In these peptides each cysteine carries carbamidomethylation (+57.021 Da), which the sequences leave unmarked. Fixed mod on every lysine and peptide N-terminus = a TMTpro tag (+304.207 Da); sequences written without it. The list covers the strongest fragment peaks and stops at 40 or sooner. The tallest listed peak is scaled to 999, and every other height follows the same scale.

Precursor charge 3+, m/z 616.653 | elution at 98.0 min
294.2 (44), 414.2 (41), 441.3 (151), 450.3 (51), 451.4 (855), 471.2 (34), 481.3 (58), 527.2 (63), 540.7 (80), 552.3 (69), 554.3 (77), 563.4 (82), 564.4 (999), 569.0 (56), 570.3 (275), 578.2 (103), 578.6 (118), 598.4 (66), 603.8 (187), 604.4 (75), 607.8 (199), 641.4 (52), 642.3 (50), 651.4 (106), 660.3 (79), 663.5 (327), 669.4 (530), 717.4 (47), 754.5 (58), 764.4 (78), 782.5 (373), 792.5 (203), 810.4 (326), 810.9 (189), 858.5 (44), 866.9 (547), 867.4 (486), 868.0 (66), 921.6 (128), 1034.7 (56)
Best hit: DGSQASEQVLNWLP
Reliability: 0.60
Competing matches: something else 0.40
Observed mass: 1846.937 Da
Fragment annotation:
  481.3 b_7-H2O++
  554.3 b_8++
  564.4 b_3
  603.8 b_9++
  651.4 b_10-H2O++
  660.3 b_10++
  717.4 b_11++
  810.4 b_12++
  866.9 b_13++

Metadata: The sample derives from Streptomyces formicae. Sample conditions: material: whole-cell biomass; medium: SFM agar; time: 5 days growth. The proteins were cleaved with trypsin. The fragmentation method was CID, and the measurements were made on Orbitrap Eclipse. Fragments were measured at unit resolution, so match them within 0.5 m/z.